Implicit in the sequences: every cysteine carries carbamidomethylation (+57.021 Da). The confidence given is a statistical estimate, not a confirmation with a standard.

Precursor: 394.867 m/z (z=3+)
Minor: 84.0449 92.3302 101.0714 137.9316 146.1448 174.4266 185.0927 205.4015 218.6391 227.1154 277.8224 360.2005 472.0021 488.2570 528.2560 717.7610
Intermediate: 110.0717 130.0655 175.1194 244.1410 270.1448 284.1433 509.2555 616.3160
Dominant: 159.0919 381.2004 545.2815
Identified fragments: {"175.12": "y1 +R", "360.20": "y3 +GQ", "488.26": "y4 +Q", "545.28": "y5 +G", "616.32": "y6 +A", "244.14": "b2 +SR", "381.20": "b3 +H", "284.14": "b4^2 +W", "528.26": "y5-NH3", "227.12": "b2-NH3", "84.04": "imm Q-NH3", "101.07": "imm Q", "110.07": "imm H", "159.09": "imm W"}
Assignment: SRHWAGQGQR, 99%
Intensity explained: 76%; Source protein: Protein SCO2 homolog, mitochondrial (Sco2, Q8VCL2); Protein's organism: Mus musculus; Neutral mass: 1181.579 Da

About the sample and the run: This one is from Mus musculus. Conditions of this sample: strain: RENCA; tumor type: renal cancer; extract: membrane-enriched fraction. Proteins were subjected to digestion with trypsin. Precursors were fragmented using HCD; instrument: Q Exactive.